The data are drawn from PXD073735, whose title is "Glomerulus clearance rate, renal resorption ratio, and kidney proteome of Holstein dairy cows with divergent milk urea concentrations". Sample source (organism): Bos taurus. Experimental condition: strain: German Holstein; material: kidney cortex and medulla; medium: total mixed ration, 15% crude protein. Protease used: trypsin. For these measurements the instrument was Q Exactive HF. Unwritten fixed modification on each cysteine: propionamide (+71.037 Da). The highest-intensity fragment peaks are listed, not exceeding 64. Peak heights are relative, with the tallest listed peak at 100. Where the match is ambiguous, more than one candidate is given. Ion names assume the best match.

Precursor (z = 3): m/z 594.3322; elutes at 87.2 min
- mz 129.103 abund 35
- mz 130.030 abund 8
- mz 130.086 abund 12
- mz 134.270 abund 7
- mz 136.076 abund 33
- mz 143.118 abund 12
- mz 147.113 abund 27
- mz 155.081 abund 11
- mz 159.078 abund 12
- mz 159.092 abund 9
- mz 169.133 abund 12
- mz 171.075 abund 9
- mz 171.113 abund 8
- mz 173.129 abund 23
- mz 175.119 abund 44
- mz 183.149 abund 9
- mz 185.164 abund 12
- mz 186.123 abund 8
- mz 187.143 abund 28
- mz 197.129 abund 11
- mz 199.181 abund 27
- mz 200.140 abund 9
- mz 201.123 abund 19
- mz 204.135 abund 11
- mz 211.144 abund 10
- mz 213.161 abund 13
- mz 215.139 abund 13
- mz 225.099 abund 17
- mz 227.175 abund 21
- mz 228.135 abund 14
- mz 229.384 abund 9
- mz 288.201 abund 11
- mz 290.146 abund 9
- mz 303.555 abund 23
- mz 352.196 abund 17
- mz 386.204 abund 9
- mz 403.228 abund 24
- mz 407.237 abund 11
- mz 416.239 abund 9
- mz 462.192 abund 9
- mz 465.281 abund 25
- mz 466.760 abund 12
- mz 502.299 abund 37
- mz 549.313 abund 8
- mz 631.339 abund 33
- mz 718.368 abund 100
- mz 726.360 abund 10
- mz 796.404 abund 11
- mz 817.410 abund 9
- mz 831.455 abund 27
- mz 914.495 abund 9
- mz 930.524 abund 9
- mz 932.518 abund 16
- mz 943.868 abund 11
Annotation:
mz,ion
175.119,y1 +R
290.146,y2 +D
403.228,y3 +L
502.299,y4 +V
631.339,y5 +E
718.368,y6 +S
831.455,y7 +L
416.239,y7++
932.518,y8 +T
466.760,y8++
215.139,b2 +TL
352.196,b3 +H
465.281,b4 +L
386.204,y3-NH3
914.495,y8-H2O
197.129,b2-H2O
187.143,a2
173.129,int. LS-CO
183.149,int. LP-CO
185.164,int. VL-CO
201.123,int. LS
211.144,int. LP
213.161,int. VL
First choice: TLHLPVSTTLSEVLDR
P(correct): 99%
Modified residues: none | Molecular formula: C78H133N21O26 | Calculated monoisotopic mass: 1779.9731 Da | Precursor error: +1.0 ppm | Share of listed intensity explained: 54% | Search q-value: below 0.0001 | Measured neutral mass: 1779.975 Da